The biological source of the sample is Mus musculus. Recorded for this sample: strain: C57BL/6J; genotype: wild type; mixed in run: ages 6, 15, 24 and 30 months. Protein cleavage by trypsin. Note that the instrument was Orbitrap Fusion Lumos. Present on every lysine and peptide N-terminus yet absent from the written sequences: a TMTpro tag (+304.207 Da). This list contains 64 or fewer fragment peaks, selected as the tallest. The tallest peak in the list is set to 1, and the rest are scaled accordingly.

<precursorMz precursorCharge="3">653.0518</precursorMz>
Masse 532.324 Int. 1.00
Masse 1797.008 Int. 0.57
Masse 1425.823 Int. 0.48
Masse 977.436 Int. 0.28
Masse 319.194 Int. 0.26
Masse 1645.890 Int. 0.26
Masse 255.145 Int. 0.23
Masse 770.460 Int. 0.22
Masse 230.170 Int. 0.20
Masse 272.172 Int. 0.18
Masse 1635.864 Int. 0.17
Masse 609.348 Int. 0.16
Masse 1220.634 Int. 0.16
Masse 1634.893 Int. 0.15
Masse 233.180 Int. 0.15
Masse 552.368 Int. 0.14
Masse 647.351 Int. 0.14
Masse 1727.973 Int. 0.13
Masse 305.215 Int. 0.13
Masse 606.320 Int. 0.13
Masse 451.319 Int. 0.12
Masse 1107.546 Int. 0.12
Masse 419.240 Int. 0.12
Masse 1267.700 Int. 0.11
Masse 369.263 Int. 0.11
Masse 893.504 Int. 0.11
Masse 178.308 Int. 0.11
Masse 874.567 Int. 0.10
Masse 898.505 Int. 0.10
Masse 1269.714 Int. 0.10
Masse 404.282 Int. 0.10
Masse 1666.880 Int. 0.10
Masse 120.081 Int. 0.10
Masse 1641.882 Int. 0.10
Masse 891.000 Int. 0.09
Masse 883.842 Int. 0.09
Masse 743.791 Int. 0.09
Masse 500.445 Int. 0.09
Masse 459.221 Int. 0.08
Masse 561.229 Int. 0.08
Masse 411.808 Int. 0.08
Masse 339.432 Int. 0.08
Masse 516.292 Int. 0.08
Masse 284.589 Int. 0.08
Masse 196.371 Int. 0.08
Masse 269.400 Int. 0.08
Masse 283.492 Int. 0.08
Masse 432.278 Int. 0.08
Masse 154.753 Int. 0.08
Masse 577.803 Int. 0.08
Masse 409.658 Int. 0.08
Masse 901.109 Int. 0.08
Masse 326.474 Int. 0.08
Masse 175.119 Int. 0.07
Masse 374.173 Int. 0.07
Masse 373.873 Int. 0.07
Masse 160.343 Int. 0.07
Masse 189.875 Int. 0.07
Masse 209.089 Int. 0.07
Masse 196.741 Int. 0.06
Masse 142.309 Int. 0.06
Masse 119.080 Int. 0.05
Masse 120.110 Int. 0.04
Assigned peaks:
y1 +R 175.12
y2 +P 272.17
y3 +F 419.24
y4 +I 532.32
y5 +D 647.35
y8 +IW[Dioxidation]E 1107.55
y9 +I 1220.63
b1(2+) +K 369.26
b6 1425.82
y2-NH3 255.15
y7-NH3 977.44
imm. F 120.08
intact tag 305.22
Call: KIIW[Dioxidation]EDIFPR
Reliability: 85%
Other candidates: something unlisted, 15%
Mods: dioxidation on W4
Molecular formula: C80[13C]14H147N17[15N]4O23
Calculated monoisotopic mass: 1956.1330 Da
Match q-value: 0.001
From protein: Glycogen debranching enzyme (Agl, F8VPN4)
Residues: 286-295
Precursor neutral mass: 1956.134 Da